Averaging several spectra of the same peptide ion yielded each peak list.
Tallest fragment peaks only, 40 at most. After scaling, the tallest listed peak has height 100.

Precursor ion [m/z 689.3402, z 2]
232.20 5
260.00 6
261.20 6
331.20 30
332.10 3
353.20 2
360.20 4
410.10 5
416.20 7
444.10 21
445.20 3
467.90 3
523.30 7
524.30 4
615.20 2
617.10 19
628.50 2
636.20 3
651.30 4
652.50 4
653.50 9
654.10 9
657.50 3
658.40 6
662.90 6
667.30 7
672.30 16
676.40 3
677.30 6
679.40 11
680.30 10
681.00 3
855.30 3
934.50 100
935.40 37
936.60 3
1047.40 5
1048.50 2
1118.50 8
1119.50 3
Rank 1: C(cam)VAIPWQGYQR - 0.99
Modified residues: carbamidomethylation on C1
Molecular formula: C62H92N18O16S
Calculated mass: 1376.6659 Da
Share of listed intensity explained: 59%
Taxon: Schizosaccharomyces pombe
Marked peaks: 651.30 is y5, 934.50 is y7, 467.90 is y7(2+), 1118.50 is y9, 260.00 is b2, 331.20 is b3, 444.10 is b4, 855.30 is b7, 232.20 is a2, 416.20 is a4, 445.20 is b4 isotope, 935.40 is y7 isotope, 1119.50 is y9 isotope

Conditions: Source organism: Schizosaccharomyces pombe. Dissociation method: CID. Expect fragment mass errors of up to 0.5 m/z.